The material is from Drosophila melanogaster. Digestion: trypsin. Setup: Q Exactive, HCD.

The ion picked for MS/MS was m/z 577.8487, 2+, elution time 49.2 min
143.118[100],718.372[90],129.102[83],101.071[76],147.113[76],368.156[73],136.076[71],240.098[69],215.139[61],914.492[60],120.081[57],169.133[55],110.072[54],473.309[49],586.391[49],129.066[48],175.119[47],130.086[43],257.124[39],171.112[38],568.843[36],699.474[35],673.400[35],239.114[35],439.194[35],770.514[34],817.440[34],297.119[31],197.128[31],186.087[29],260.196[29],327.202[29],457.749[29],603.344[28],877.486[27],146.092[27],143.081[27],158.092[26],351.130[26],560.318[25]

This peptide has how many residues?
Length: 11 residues.

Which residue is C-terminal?
Lysine, K.

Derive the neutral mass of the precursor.
The m/z less the proton mass (1.00728), all multiplied by 2, is 1153.683 Da.

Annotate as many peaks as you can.
a1 = 101.071, y1-18 = 129.102, y1-17 = 130.086, y1 = 147.113, b2-18 = 239.114, b2-17 = 240.098, b2 = 257.124, y2 = 260.196, int. IAAA = 327.202, b3-17 = 368.156, b4-17 = 439.194, y5 = 473.309, precursor-18^2+ = 568.843, y6 = 586.391, y7 = 699.474, y8 = 770.514, b9-18 = 877.486

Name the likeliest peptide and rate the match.
1. QQQALIAAALK 99%

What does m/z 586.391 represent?
m/z 586.391 is due to y6, that is, the last 6 residues (IAAALK), charge 1+.